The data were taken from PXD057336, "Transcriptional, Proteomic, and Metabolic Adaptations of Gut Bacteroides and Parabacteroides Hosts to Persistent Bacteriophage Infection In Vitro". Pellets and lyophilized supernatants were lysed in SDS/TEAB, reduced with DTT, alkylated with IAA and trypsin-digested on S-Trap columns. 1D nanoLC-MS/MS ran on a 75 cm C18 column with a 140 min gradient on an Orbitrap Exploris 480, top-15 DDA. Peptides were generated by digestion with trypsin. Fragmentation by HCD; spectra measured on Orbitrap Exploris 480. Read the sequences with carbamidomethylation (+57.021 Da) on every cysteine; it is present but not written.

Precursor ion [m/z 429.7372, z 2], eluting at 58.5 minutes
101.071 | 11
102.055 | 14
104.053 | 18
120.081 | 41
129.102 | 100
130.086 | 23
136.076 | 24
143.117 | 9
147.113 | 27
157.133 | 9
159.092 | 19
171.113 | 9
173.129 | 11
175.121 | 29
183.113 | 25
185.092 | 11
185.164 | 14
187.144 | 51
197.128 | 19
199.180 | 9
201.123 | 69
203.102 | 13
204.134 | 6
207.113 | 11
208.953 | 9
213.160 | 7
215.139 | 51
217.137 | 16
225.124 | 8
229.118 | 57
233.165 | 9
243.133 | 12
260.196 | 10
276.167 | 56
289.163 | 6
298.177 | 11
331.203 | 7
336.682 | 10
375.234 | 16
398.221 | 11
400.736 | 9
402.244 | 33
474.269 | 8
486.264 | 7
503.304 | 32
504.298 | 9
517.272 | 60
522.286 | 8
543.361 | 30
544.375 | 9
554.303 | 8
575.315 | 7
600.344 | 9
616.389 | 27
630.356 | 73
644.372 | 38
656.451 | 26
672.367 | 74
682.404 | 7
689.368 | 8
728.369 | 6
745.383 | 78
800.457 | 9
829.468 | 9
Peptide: LDIDLNR
Assignment confidence: 0.99
Mods: none
Theoretical neutral mass: 857.4607 Da
Mass error: -1.0 ppm
Explained intensity: 28%
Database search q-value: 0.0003
Interpreted peaks: [(175.12, "y1"), (201.12, "a2"), (229.12, "b2"), (289.16, "y2"), (402.24, "y3"), (517.27, "y4"), (630.36, "y5"), (745.38, "y6")]